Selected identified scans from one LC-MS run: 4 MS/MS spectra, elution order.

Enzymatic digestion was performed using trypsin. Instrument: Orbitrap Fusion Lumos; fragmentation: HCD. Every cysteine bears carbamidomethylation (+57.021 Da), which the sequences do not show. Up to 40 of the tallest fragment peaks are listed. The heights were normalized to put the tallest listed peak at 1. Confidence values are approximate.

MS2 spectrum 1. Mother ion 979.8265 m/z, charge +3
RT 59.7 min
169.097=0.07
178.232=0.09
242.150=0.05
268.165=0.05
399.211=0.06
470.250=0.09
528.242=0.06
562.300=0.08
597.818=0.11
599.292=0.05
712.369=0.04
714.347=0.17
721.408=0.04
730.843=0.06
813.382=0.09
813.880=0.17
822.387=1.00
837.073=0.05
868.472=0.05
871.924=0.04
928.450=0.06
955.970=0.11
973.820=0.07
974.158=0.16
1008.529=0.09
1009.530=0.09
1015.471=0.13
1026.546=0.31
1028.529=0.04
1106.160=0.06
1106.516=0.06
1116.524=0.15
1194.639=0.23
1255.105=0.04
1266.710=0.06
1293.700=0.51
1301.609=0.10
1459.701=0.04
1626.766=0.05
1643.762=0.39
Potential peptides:
1. LQSVHGVFSAPAVPSGTGQTSSELEAHSR at M+1 (prob. 0.99)
Observed mass: 2936.458 Da (M+1 peak)
Assignments: 169.097 [internal AP]; 242.150 [b2]; 268.165 [internal PAV]; 399.211 [y3]; 470.250 [y4]; 528.242 [internal PSGTGQ]; 562.300 [b11^2]; 597.818 [b12^2]; 599.292 [y5]; 712.369 [y6]; 721.408 [b7]; 813.382 [y16-H2O^2]; 813.880 [y16-NH3^2]; 822.387 [y16^2]; 868.472 [b8]; 871.924 [y17^2]; 928.450 [y8]; 955.970 [y19^2]; 973.820 [precursor-NH3^3]; 974.158 [precursor-NH3^3 M+1]; 1008.529 [b10-H2O]; 1009.530 [b10-H2O M+1]; 1015.471 [y9]; 1026.546 [b10]; 1116.524 [y10]; 1194.639 [b12]; 1255.105 [y25^2]; 1293.700 [b13]; 1301.609 [y12]; 1459.701 [y14]; 1626.766 [y16-NH3]; 1643.762 [y16]

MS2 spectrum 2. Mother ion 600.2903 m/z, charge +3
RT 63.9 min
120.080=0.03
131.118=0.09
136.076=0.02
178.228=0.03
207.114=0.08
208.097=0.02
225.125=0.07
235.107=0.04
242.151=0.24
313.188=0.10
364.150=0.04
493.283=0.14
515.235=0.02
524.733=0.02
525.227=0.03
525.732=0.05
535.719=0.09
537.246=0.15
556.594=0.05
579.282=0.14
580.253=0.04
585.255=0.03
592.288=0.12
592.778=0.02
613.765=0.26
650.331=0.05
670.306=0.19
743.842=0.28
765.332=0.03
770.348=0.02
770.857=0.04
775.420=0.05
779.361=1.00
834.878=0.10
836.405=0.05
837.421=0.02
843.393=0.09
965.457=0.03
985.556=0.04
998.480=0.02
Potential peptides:
1. LQAFLGVPGEGQGCTSR and a sodium ion in place of a proton (+21.982 Da), position not fixed by the fragments (prob. 0.90)
Observed mass: 1797.849 Da
Assignments: 120.080 [imm F]; 225.125 [b2-NH3]; 242.151 [b2]; 313.188 [b3]; 535.719 [y10^2]; 580.253 [y5]; 585.255 [y11^2]; 613.765 [y12^2]; 670.306 [y13^2]; 743.842 [y14^2]; 765.332 [y7]; 770.348 [y15-H2O^2]; 779.361 [y15^2]; 834.878 [y16-NH3^2]; 843.393 [y16^2]

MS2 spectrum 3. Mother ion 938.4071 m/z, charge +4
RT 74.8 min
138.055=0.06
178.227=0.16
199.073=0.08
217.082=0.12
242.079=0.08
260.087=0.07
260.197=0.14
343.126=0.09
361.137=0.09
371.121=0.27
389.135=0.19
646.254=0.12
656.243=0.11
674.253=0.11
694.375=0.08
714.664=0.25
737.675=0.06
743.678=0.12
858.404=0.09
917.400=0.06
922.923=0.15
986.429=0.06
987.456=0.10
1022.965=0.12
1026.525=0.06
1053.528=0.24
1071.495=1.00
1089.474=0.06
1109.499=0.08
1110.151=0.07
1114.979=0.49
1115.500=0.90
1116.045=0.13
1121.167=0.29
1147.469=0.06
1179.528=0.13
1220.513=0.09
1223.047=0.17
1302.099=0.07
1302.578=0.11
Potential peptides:
1. GDSEPGMGTSDLGTSESPAEEETCSGKPFDAFTDLK at M+1 (prob. 0.90)
Observed mass: 3749.599 Da (M+1 peak)
Assignments: 199.073 [internal SE-H2O]; 217.082 [internal SE]; 242.079 [b3-H2O]; 260.087 [b3]; 260.197 [y2]; 361.137 [a4]; 371.121 [b4-H2O]; 389.135 [b4]; 646.254 [a7]; 656.243 [b7-H2O]; 674.253 [b7]; 694.375 [y6]; 714.664 [y19^3]; 743.678 [y20^3]; 858.404 [y15^2]; 922.923 [y16^2]; 987.456 [y17^2]; 1022.965 [y18^2]; 1053.528 [y9]; 1071.495 [y19^2]; 1121.167 [y32^3]; 1147.469 [b12]; 1179.528 [y21^2]; 1223.047 [y22^2]; 1302.099 [y24^2]

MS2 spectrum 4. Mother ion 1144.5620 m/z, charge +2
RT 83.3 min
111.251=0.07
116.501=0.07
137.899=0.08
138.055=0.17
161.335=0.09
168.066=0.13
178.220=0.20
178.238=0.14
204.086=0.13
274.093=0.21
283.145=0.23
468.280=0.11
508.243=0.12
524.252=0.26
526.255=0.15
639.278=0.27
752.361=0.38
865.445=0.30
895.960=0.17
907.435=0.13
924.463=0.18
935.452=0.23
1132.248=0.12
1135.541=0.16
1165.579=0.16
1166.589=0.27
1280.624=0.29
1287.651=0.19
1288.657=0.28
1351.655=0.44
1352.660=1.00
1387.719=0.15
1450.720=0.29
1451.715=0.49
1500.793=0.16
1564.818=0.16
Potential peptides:
1. FYEGPELVADSNVILDTTM[Oxidation]R at M+2 (prob. 0.90)
Observed mass: 2287.109 Da (M+2 peak)
Assignments: 283.145 [a2]; 524.252 [y4]; 639.278 [y5]; 752.361 [y6]; 865.445 [y7]; 935.452 [b8]; 1165.579 [y10]; 1166.589 [y10 M+1]; 1280.624 [y11]; 1287.651 [y12-CH4SO]; 1288.657 [y12-CH4SO M+1]; 1351.655 [y12]; 1352.660 [y12 M+1]; 1450.720 [y13]; 1451.715 [y13 M+1]